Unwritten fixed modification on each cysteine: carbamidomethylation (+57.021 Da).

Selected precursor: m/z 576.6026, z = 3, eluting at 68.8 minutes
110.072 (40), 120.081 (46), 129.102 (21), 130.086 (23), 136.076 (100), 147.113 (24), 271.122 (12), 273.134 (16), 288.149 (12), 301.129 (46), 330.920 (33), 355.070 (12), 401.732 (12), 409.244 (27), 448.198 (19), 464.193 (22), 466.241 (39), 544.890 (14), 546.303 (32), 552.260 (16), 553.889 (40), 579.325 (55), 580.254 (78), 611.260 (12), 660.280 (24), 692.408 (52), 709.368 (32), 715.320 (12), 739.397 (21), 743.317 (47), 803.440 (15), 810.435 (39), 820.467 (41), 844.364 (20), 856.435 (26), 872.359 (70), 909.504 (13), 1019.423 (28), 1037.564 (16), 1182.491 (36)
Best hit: MRYEYEFYHYVK
Confidence: 99%
Close rivals: none close
Modifications: none; Chemical formula: C83H110N18O21S; Theoretical neutral mass: 1726.7814 Da; Precursor mass error: +2.7 ppm; Source protein: Uronyl 2-sulfotransferase (UST, Q9Y2C2); Protein positions: 341-352; Organism: Homo sapiens; Neutral mass: 1726.786 Da; Order taken from the database: M1-R2, Y3-E4, Y10-V11
What each peak is:
y1 147.11
y3 409.24
y4 546.30
y5 709.37
y6 856.44
b2 288.15
b4 580.25
b5 743.32
b6 872.36
b7 1019.42
b8 1182.49
b9²⁺ 660.28
y1-H2O 129.10
y1-NH3 130.09
b2-NH3 271.12
a4 552.26
a5 715.32
a6 844.36
int(YH-CO) 273.13
int(YH) 301.13
int(FYH) 448.20
int(YHY) 464.19
int(FYHY) 611.26
H immonium 110.07
F immonium 120.08
Y immonium 136.08

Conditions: Sample species: Homo sapiens. Enzyme used for proteolysis: trypsin. Ions fragmented via HCD.